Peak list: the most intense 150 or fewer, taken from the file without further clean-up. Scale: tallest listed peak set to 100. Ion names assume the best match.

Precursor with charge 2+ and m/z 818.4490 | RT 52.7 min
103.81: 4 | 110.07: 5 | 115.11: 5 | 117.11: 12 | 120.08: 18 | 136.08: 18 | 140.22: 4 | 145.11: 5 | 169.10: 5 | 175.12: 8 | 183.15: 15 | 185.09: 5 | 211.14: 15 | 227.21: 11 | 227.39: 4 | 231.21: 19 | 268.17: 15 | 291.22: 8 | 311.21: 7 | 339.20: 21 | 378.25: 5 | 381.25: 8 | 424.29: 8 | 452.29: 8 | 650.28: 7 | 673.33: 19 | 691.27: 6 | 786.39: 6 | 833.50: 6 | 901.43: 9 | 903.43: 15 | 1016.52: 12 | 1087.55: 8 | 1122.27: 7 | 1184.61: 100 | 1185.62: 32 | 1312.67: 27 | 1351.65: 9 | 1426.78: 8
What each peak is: 115.11 = tag reporter; 117.11 = tag reporter; 169.10 = internal AP; 175.12 = y1; 183.15 = a2; 185.09 = internal SP; 211.14 = b2; 268.17 = internal PLG; 339.20 = internal PLGA; 381.25 = b4; 424.29 = a5; 452.29 = b5; 673.33 = y6; 903.43 = y8; 1016.52 = y9; 1087.55 = y10; 1184.61 = y11; 1185.62 = y11 13C; 1312.67 = y13
Peptide call: LPLGAPALMVSPQGER (confident)
Molecular formula: C72H122N20O21S
Theoretical neutral mass: 1634.8814 Da
Precursor mass error: +1.2 ppm
Share of listed intensity explained: 67%
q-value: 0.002
Measured neutral mass: 1634.883 Da

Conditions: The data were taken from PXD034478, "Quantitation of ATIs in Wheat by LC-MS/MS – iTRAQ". Species in the dataset: Triticum aestivum and Triticum turgidum subsp. durum. Recorded for this sample: material: wholemeal flour (grain); extract: total extractable protein (50% 1-propanol, Tris-HCl, DTT), tryptic peptides; itraq mix: control cultivar (114, 116) and ATI-silenced line (115, 117). Cleavage enzyme: trypsin. MS used: Q Exactive HF.